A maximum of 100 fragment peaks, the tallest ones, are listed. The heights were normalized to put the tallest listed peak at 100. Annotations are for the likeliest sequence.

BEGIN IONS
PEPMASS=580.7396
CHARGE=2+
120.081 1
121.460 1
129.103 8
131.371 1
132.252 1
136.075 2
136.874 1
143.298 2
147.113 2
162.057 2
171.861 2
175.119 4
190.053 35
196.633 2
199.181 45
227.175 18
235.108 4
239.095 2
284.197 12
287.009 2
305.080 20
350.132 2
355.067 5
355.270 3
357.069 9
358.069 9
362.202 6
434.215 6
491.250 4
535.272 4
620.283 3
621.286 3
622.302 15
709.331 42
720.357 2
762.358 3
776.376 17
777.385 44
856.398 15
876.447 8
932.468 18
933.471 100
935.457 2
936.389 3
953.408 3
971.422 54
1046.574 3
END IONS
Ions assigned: {"y1": 175.12, "y4": 434.22, "y5": 535.27, "y6": 622.30, "y7": 709.33, "y8": 856.40, "y9": 971.42, "b1": 190.05, "b2": 305.08, "y9-18": 953.41, "a1": 162.06, "internal-DFS": 350.13, "Imm-F": 120.08}
Hits:
#1 [+42.0106]-M[+15.9949]DFSSTGAMR (99%)
Formula: C46H73N13O18S2
Monoisotopic mass: 1159.4638 Da
Explained intensity: 37%
Cleavages seen: 7 of 9
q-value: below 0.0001

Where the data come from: The study covers Spodoptera frugiperda and Trichoplusia ni. Sample conditions: strain: High Five; material: cells; extract: tryptic peptides, high pH reversed-phase prefractionated; method: MaxQuant Andromeda peak list, HCD FTMS. The peptides result from digestion with trypsin. Fragment m/z values are singly charged equivalents where a charge could be assigned, and as recorded otherwise.